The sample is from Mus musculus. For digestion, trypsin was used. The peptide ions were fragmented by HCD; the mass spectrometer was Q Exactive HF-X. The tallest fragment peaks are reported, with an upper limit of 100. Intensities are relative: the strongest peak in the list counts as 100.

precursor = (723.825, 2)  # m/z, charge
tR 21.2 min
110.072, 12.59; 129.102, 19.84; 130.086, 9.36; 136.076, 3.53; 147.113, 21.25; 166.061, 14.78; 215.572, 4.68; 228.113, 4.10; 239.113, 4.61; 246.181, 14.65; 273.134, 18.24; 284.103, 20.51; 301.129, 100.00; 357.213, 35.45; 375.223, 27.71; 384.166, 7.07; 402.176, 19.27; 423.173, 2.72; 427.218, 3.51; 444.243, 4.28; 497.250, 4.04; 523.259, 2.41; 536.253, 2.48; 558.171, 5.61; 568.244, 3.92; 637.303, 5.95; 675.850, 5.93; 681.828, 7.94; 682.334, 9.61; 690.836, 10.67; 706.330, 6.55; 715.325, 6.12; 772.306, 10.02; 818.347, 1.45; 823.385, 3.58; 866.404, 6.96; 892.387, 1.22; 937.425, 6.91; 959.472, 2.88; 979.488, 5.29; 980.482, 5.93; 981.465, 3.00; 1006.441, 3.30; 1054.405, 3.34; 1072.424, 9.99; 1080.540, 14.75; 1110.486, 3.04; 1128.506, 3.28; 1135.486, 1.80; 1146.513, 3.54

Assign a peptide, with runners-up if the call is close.
YHTINGHNC[Dioxidation]EVK [highly likely, 90%]

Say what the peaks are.
301.129 = b2, 357.213 = y3-H2O, 375.223 = y3, 147.113 = y1, 129.102 = y1-H2O, 402.176 = b3, 273.134 = a2, 246.181 = y2, 110.072 = imm. H, 1072.424 = b9, 130.086 = y1-NH3, 384.166 = b3-H2O, 937.425 = b8, 239.113 = int HT, 497.250 = b4-H2O, 823.385 = b7, 1146.513 = y10, 136.076 = imm. Y, 1128.506 = y10-H2O, 423.173 = int NGHN, 818.347 = y7

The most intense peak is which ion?
m/z 301.129 is due to b2, that is, the first 2 residues (YH), charge 1+.

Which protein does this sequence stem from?
Heterogeneous nuclear ribonucleoprotein A3 (Hnrnpa3, Q8BG05), residues 188 to 199 (other genes whose proteins hold it: 1).

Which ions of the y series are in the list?
y1, y2, y3, y7 and y10.